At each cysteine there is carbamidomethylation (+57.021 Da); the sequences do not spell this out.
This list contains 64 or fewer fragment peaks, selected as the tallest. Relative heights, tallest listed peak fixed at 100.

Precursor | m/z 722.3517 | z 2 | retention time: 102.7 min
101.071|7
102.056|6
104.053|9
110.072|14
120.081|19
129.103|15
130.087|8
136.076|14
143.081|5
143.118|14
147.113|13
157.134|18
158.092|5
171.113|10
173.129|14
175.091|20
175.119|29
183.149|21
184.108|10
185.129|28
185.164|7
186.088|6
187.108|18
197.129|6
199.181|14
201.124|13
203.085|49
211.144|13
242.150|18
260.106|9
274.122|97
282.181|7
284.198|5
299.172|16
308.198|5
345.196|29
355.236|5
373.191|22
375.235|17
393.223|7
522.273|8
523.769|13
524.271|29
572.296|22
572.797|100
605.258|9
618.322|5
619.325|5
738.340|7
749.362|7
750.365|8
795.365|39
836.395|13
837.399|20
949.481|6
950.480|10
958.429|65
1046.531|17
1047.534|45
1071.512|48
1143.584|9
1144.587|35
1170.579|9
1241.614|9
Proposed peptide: MAAVIYGSEEFAR [0.99]
Modified residues: none; Formula: C64H98N16O20S; Explained intensity: 44%; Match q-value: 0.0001; Protein: Acyl-coenzyme A oxidase acox-1.2 (acox-1.2, O62137); Location: 28-40; Measured neutral mass: 1442.689 Da
Ions assigned:
102.056 → Imm-E
104.053 → Imm-M
120.081 → Imm-F
136.076 → Imm-Y
158.092 → y1-NH3
175.091 → a2
175.119 → y1
203.085 → b2
242.150 → internal-AAV
274.122 → b3
284.198 → internal-AVI
345.196 → a4
355.236 → internal-AAVI
373.191 → b4
393.223 → y3
522.273 → y4
738.340 → y6
795.365 → y7
958.429 → y8
1071.512 → y9
1170.579 → y10
1241.614 → y11

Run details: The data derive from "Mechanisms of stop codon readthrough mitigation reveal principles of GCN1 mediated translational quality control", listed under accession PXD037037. Organisms in this study: Caenorhabditis elegans and Homo sapiens. The protease here was trypsin. Which instrument and fragmentation? Q Exactive HF and HCD.